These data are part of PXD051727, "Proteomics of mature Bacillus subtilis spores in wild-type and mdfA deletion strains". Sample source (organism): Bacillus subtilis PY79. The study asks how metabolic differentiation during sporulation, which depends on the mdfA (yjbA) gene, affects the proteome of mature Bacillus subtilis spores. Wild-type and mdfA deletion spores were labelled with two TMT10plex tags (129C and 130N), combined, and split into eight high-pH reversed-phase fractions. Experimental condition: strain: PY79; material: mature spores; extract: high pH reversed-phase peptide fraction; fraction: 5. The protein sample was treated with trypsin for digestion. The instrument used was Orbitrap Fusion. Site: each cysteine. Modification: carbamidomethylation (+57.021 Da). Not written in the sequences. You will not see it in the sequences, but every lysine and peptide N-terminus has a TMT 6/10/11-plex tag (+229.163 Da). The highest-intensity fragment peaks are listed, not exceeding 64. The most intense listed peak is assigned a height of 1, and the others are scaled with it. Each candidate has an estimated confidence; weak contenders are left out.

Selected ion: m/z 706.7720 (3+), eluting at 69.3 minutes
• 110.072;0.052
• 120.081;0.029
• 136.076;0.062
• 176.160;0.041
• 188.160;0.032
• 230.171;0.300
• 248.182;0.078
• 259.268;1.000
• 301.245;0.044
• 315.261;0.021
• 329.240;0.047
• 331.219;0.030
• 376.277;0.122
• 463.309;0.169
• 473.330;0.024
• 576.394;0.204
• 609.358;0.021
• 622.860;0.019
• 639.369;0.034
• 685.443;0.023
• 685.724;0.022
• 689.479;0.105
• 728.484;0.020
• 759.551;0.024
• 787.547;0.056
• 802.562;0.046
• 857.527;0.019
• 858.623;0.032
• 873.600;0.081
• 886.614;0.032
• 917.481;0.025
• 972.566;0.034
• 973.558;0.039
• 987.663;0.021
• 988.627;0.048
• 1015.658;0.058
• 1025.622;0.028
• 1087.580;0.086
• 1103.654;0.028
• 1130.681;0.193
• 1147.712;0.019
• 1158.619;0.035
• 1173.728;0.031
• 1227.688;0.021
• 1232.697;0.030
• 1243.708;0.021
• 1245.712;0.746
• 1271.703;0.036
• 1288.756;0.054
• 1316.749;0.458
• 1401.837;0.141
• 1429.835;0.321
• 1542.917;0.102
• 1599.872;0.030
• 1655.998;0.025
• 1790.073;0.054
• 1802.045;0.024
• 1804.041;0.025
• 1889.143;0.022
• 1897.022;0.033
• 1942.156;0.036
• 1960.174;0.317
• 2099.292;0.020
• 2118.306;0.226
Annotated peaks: [(376.277, "y1"), (463.309, "y2"), (576.394, "y3"), (689.479, "y4"), (802.562, "y5"), (873.600, "y6"), (988.627, "y7"), (1103.654, "y8"), (1232.697, "y9"), (1790.073, "y12"), (329.240, "b1"), (787.547, "b3"), (886.614, "b4"), (1015.658, "b5"), (1130.681, "b6"), (1245.712, "b7"), (1316.749, "b8"), (1429.835, "b9"), (1542.917, "b10"), (1655.998, "b11"), (301.245, "a1"), (759.551, "a3"), (858.623, "a4"), (987.663, "a5"), (1288.756, "a8"), (1401.837, "a9"), (2118.306, "p"), (230.171, "intact tag")]
Best candidate: VTKVEDDALILSK
Estimated probability: 0.99
Modifications: only the fixed ones | Molecular formula: C87[13C]12H171N18[15N]3O28 | Theoretical neutral mass: 2117.2916 Da | Matched intensity: 61% | Bonds covered: 11 of 12 | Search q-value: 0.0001 | Source protein: Small ribosomal subunit protein bS1 homolog (ypfD, P38494) | Residues: 71-83 | Protein's organism: Bacillus subtilis | Observed mass: 2117.294 Da